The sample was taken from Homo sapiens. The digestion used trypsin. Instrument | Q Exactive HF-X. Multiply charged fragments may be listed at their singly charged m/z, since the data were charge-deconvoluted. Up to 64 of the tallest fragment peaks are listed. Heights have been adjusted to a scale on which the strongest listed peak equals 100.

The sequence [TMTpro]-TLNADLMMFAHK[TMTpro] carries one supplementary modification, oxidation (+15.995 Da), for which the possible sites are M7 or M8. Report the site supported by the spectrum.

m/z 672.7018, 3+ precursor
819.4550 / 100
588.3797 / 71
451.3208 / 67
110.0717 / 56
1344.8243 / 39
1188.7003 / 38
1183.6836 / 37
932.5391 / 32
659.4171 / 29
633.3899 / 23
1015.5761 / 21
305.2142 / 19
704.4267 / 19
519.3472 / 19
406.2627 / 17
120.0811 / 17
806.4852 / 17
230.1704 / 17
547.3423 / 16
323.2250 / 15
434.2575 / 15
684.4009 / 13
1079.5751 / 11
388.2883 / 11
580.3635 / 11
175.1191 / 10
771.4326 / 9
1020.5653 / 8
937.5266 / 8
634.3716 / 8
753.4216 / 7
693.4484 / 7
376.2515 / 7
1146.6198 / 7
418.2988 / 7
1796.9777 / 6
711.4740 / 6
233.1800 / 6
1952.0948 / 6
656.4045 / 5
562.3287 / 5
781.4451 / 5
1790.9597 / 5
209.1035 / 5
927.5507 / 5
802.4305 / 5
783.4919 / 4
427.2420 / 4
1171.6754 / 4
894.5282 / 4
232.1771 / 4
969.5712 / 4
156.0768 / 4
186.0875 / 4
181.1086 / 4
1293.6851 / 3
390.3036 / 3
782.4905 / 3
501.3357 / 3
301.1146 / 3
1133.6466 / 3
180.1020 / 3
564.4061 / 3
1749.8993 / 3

The assignment to M7 agrees with y5 at 937.5266 and b7 at 1079.5751, while the assignment to M8 does not. The answer is M7, corresponding to [TMTpro]-TLNADLM[Oxidation]MFAHK[TMTpro].

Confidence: near certain
Identified fragments:
819.4550	b5
588.3797	y2
451.3208	y1
110.0717	immonium H
932.5391	b6
659.4171	y3
633.3899	b3
1015.5761	b7-CH4SO
305.2142	whole tag
704.4267	b4
519.3472	b2
406.2627	b1
120.0811	immonium F
806.4852	y4
1079.5751	b7
1020.5653	y6-CH4SO
937.5266	y5
1146.6198	b8-CH4SO
209.1035	AH internal
802.4305	b5-NH3
186.0875	NA internal
181.1086	AH-CO internal
1293.6851	b9-CH4SO
501.3357	b2-H2O
301.1146	NAD internal
1133.6466	y7-CH4SO